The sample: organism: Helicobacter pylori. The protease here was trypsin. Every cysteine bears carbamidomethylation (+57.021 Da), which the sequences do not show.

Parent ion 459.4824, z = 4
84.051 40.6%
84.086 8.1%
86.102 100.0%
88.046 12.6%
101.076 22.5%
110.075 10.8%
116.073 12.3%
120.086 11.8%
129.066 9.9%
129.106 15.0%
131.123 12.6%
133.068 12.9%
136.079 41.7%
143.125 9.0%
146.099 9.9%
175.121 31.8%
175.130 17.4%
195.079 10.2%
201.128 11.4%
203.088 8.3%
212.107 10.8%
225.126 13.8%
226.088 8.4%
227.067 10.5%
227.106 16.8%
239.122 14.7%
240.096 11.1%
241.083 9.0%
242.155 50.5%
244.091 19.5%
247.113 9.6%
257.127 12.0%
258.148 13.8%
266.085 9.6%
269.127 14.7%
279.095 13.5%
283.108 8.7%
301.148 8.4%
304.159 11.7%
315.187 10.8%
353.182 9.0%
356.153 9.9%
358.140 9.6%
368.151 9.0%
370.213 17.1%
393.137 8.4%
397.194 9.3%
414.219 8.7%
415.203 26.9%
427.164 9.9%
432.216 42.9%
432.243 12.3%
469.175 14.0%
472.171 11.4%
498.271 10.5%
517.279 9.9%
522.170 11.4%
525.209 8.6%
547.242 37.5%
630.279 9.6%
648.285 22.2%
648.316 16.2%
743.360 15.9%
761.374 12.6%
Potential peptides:
1. IQQQYDQGLLTDQER: confident
Modifications: none
Theoretical neutral mass: 1833.8857 Da
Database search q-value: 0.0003
Source protein: Bifunctional DNA-directed RNA polymerase subunit beta-beta' (rpoBC, O25806)
Organism: Helicobacter pylori
Observed mass: 1833.900 Da
Annotation:
- 242.16: b2
- 432.22: y3
- 547.24: y4
- 175.12: y1
- 415.20: y3-NH3
- 648.29: y5
- 370.21: b3
- 743.36: y6-H2O
- 225.13: b2-NH3
- 761.37: y6
- 304.16: y2
- 498.27: b4
- 630.28: y5-H2O
- 353.18: b3-NH3
- 414.22: y3-H2O